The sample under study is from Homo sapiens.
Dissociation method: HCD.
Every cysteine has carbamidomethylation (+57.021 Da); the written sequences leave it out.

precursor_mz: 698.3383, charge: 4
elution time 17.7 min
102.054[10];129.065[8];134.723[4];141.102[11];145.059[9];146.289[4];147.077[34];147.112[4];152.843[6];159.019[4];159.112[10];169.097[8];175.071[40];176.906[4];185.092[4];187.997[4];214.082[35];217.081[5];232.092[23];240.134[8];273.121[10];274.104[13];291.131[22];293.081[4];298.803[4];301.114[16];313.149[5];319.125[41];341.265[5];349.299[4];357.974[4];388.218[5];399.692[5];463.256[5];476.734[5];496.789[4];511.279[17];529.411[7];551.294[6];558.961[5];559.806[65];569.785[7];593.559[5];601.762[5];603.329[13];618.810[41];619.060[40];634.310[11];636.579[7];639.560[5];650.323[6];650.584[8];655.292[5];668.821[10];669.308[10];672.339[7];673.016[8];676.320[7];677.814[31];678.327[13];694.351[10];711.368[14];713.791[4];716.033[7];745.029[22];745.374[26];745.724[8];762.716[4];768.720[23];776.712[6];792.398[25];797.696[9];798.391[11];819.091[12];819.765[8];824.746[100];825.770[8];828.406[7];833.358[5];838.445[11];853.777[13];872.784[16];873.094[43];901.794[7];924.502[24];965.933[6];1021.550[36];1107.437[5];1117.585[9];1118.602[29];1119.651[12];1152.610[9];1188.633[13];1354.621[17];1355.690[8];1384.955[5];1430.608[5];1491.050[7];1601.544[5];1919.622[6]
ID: SSGSPAASEARDPGVSESPPPGRQPNQK
Confidence in the match: almost certain
Modifications: none | Molecular formula: C114H184N38O44 | Calculated monoisotopic mass: 2789.3329 Da | Error: -3.1 ppm | From protein: Pro-interleukin-16 (IL16, Q14005) | Residues: 905-932
Ions assigned:
824.746,y24(3+)
559.806,y10(2+)
319.125,b4
175.071,b2
1021.550,y9
214.082,b3-H2O
147.077,a2
1118.602,y10
792.398,y23(3+)
924.502,y8
232.092,b3
768.720,y22(3+)
291.131,a4
745.029,y21(3+)
511.279,y9(2+)
301.114,b4-H2O
711.368,y13(2+)
603.329,y11(2+)
1188.633,y11-NH3
141.102,internal PA-CO
102.054,imm(E)
145.059,internal SG
169.097,internal PA
673.016,y19(3+)
240.134,internal PAA
716.033,y20(3+)
676.320,b15-H2O(2+)
551.294,y10-NH3(2+)
217.081,internal SE
558.961,y16(3+)
313.149,internal GSPA
185.092,internal SP
147.112,y1